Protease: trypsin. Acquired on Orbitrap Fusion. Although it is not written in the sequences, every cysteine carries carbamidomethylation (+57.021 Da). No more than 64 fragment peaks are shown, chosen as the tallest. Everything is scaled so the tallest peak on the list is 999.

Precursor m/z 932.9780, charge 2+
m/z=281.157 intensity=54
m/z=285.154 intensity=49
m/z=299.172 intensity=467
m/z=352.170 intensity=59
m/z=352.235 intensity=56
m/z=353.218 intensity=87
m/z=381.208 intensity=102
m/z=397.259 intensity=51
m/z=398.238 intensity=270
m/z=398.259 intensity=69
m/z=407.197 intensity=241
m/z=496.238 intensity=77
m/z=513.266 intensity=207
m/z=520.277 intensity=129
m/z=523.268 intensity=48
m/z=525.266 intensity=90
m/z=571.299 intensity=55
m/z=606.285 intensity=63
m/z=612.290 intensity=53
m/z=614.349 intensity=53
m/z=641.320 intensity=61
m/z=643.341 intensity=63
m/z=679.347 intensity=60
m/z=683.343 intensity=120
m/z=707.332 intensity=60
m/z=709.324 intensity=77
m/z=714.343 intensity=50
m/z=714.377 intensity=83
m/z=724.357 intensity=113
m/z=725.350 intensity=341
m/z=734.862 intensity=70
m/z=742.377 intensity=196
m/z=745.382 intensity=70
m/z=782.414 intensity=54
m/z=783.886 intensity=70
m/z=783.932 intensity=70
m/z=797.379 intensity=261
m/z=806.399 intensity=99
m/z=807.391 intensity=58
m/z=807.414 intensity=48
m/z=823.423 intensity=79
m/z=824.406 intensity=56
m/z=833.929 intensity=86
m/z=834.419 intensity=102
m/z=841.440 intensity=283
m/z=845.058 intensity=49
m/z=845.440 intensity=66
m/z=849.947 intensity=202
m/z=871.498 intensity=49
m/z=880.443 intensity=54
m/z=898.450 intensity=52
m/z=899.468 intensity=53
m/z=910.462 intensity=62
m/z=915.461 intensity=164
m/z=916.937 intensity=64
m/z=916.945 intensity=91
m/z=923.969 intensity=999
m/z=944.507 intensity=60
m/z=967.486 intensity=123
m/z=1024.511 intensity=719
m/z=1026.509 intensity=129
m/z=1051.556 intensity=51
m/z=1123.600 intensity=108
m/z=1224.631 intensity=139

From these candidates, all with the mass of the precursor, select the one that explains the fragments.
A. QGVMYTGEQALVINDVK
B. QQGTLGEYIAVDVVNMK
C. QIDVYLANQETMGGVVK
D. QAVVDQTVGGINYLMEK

Choice D, QAVVDQTVGGINYLMEK. Tally of matched b and y ions: 1 for A, 1 for B, 0 for C and 17 for D.

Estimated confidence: very high
Peak annotations: 407.197 y3; 520.277 y4; 683.343 y5; 797.379 y6; 910.462 y7; 967.486 y8; 1024.511 y9; 1123.600 y10; 1224.631 y11; 783.886 y14++; 299.172 b3; 398.238 b4; 513.266 b5; 641.320 b6; 742.377 b7; 841.440 b8; 898.450 b9; 281.157 b3-H2O; 381.208 b4-NH3; 496.238 b5-NH3; 724.357 b7-H2O; 725.350 b7-NH3; 823.423 b8-H2O; 824.406 b8-NH3; 880.443 b9-H2O; 1051.556 b11-NH3; 714.377 a7; 923.969 precursor-H2O++; 285.154 int GIN